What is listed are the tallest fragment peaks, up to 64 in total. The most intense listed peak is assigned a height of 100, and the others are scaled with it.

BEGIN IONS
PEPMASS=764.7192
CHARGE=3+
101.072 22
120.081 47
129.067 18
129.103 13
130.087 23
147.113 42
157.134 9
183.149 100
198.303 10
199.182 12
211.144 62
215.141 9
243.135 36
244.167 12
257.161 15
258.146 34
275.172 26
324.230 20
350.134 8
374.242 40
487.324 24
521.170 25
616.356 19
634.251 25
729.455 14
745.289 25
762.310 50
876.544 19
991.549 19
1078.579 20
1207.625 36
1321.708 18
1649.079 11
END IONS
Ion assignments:
ion	m/z
y1 +K	147.113
y2 +Q	275.172
y3 +V	374.242
y4 +I	487.324
y4++	244.167
y6 +IE	729.455
y8 +DF	991.549
y9 +S	1078.579
y10 +E	1207.625
b5	521.170
b6 +L	634.251
b7 +Q	762.310
y1-H2O	129.103
y1-NH3	130.087
y2-H2O	257.161
y2-NH3	258.146
b7-NH3	745.289
internal-PL-CO	183.149
internal-PL	211.144
internal-IE-CO	215.141
internal-IE	243.135
internal-PLI	324.230
internal-SDF	350.134
Imm-Q	101.072
Imm-F	120.081
Candidate: M[Oxidation]SNDGLQPLIESDFIEIVQK (prob. 0.99)
Elemental formula: C100H162N24O35S; Calculated mass: 2291.1355 Da; Error: +0.1 ppm; Residues whose order the peaks leave open: M1-G5, P8-I10, D13-F14, I15-E16

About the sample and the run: The material is from Bacillus subtilis subsp. subtilis str. 168. Sample conditions: strain: 168. Protein cleavage by trypsin. Spectra were acquired on Q Exactive.